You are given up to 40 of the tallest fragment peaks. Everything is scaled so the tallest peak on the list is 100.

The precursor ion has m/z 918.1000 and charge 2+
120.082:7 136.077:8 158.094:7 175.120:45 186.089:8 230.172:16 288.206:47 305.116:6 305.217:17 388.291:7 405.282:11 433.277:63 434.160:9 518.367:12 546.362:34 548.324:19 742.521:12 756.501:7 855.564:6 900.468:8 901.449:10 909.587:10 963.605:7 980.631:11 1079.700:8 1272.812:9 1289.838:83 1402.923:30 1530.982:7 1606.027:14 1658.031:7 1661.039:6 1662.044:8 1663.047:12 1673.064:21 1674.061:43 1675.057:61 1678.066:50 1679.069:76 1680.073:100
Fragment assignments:
136.077	imm(Y)
158.094	y1-NH3
175.120	y1
288.206	y2
305.217	cleaved tag
405.282	a1
433.277	b1
518.367	a2
546.362	b2
548.324	y4
742.521	int(PLVK[TMTpro])
756.501	b4
855.564	b5
909.587	parent-NH3(2+)
963.605	y5-NH3
980.631	y5
1079.700	y6
1272.812	y8-NH3
1289.838	y8
1402.923	y9
Possible identities:
  [TMTpro]-QLPLVK[TMTpro]PYLR [0.99]
Modifications: a TMTpro tag on the N-terminus and a TMTpro tag on K6
Elemental formula: C75[13C]14H149N17[15N]4O19
Monoisotopic mass: 1834.1690 Da
Backbone bonds with an ion: 7 of 9
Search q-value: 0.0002
Observed mass: 1834.185 Da

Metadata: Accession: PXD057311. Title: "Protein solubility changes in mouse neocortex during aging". Organism(s): Mus musculus. Digestion: trypsin. The spectra come from Orbitrap Exploris 480, and fragmentation was by HCD.